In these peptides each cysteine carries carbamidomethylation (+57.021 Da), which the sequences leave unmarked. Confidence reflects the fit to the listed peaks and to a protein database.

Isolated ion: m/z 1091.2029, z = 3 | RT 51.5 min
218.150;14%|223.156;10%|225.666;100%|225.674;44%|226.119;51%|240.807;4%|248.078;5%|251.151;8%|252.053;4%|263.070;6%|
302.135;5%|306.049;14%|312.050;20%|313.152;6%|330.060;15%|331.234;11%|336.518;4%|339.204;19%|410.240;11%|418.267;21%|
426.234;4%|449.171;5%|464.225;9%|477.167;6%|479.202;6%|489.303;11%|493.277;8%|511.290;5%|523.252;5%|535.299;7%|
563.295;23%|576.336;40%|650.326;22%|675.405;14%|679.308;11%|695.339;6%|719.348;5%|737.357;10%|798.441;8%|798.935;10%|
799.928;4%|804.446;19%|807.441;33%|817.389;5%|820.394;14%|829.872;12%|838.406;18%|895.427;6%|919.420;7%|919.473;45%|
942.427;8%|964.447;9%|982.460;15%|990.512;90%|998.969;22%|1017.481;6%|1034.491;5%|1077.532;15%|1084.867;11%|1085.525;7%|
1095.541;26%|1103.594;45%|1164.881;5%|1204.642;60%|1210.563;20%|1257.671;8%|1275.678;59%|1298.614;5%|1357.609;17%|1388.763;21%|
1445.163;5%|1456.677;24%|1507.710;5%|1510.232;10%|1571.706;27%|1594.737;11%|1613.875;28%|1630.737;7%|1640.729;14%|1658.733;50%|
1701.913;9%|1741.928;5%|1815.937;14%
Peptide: HLSNVSST(+27.99)GSIDMVDSPQLATLADEVSASLAK 20%; else HLS(+27.99)NVSSTGSIDMVDSPQLATLADEVSASLAK 15%; else HLSNVS(+27.99)STGSIDMVDSPQLATLADEVSASLAK 15%; else HLSNVSS(+27.99)TGSIDMVDSPQLATLADEVSASLAK 15%
The fragments leave the site open.
Observed mass: 3270.587 Da
Ion assignments for the first candidate: y2 (218.150) | y3 (331.234) | y4 (418.267) | y5 (489.303) | y6 (576.336) | y7 (675.405) | y8 (804.446) | y9 (919.473) | y10 (990.512) | y11 (1103.594) | y12 (1204.642) | y13 (1275.678) | y14 (1388.763) | y16 (1613.875) | y16^2+ (807.441) | y18 (1815.937) | b2 (251.151) | b13 (1357.609) | b13^2+ (679.308) | b14 (1456.677) | b15 (1571.706) | b16 (1658.733) | b16^2+ (829.872) | b18^2+ (942.427) | b19^2+ (998.969) | b20^2+ (1034.491) | y13-H2O (1257.671) | y16-H2O^2+ (798.441) | y16-NH3^2+ (798.935) | b16-H2O (1640.729) | a2 (223.156) | a16 (1630.737) | parent-NH3^3+ (1085.525) | int PQ (226.119) | int VDS (302.135) | int SPQ (313.152) | int PQL (339.204) | int PQLA (410.240) | int SPQL (426.234) | int PQLAT (511.290)

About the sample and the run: The origin of the sample is Homo sapiens. The sample: material: recombinant tau protein; treatment: GSK3β in vitro phosphorylation; tau isoform: 0N3R. Protein cleavage by trypsin. Acquired on Orbitrap Exploris 480 with HCD.